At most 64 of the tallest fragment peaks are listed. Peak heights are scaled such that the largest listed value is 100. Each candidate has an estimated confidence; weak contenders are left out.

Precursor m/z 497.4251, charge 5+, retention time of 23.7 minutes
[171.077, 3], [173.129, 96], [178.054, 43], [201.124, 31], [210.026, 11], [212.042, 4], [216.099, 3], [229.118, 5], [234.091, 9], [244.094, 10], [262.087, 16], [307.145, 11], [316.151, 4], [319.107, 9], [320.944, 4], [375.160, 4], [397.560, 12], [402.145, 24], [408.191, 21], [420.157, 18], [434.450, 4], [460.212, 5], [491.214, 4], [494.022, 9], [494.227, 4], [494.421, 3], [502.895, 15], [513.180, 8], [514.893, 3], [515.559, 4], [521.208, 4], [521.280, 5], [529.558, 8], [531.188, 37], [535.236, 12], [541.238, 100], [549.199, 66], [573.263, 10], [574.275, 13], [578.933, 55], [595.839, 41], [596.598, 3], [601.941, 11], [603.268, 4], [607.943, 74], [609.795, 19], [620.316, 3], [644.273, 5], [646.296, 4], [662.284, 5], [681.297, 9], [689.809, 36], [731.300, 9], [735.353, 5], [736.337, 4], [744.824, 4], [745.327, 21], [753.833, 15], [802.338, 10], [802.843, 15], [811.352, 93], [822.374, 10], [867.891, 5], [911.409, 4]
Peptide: C[Carbamidomethyl]TGTELSLDQC[Carbamidomethyl]AHHGTH[Carbamidomethyl]ITC[Carbamidomethyl]K
Match confidence: long shot, 25%
Next best: C[Carbamidomethyl]TGTELSLDQC[Carbamidomethyl]AH[Carbamidomethyl]HGTHITC[Carbamidomethyl]K [long shot, 25%]; C[Carbamidomethyl]TGTELSLDQC[Carbamidomethyl]AHH[Carbamidomethyl]GTHITC[Carbamidomethyl]K [long shot, 25%]
Measured neutral mass: 2482.089 Da
Identified fragments (top candidate): 307.145 y2, 408.191 y3, 521.280 y4, 574.275 y9++, 609.795 y10++, 689.809 y11++, 460.212 y11+++, 753.833 y12++, 502.895 y12+++, 811.352 y13++, 541.238 y13+++, 867.891 y14++, 578.933 y14+++, 911.409 y15++, 607.943 y15+++, 262.087 b2, 319.107 b3, 420.157 b4, 549.199 b5, 662.284 b6, 681.297 y11-NH3++, 744.824 y12-H2O++, 745.327 y12-NH3++, 802.338 y13-H2O++, 802.843 y13-NH3++, 402.145 b4-H2O, 531.188 b5-H2O, 644.273 b6-H2O, 731.300 b7-H2O, 234.091 a2, 494.022 precursor-NH3^5, 173.129 internal LS-CO, 201.124 internal LS, 216.099 internal DQ-CO, 229.118 internal LD, 244.094 internal DQ, 316.151 internal SLD, 494.227 precursor-NH3^5 iso1

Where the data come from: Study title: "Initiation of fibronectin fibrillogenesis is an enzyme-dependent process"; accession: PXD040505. The material is from Homo sapiens. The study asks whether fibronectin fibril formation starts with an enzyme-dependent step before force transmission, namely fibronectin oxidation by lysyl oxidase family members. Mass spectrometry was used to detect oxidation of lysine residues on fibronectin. Protein cleavage by trypsin. Tandem mass spectra were obtained by HCD.